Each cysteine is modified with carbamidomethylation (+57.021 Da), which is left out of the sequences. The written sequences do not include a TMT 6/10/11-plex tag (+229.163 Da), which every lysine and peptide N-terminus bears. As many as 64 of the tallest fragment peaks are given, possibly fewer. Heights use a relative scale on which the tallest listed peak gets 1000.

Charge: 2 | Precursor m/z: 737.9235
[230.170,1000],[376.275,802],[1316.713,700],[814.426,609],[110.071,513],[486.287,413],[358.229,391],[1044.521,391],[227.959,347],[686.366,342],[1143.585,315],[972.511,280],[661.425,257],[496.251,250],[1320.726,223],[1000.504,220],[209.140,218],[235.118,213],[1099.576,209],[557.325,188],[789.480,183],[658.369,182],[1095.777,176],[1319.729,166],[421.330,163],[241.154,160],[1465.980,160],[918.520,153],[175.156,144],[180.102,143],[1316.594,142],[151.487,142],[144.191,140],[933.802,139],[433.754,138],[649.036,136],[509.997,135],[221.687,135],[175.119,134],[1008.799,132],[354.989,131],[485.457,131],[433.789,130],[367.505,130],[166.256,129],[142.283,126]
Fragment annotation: y1 376.275, y3 661.425, y4 789.480, y5 918.520, b1 358.229, b2 486.287, b3 557.325, b4 686.366, b5 814.426, b6 1000.504, b7 1099.576, a4 658.369, a6 972.511, tag ion 230.170
Best hit: QQAEQWVK (prob. 99%)
PTMs: only the fixed ones; Elemental formula: C61[13C]8H109N15[15N]2O18; Monoisotopic mass: 1473.8346 Da; Explained intensity: 45%; Cleavages seen: 7 of 7; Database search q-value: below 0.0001; Taxon: Drosophila melanogaster; Order not shown by the fragments: none

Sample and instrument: Organism(s): Drosophila melanogaster. The sample: material: embryos; time: 18-24 h after egg laying; extract: anti-HA immunoprecipitation; mixed conditions: BRWD3-HA IP and Oregon-R control IP, 3 replicates each. Protein digestion was performed with trypsin. Instrument and fragmentation method: Orbitrap Fusion, HCD.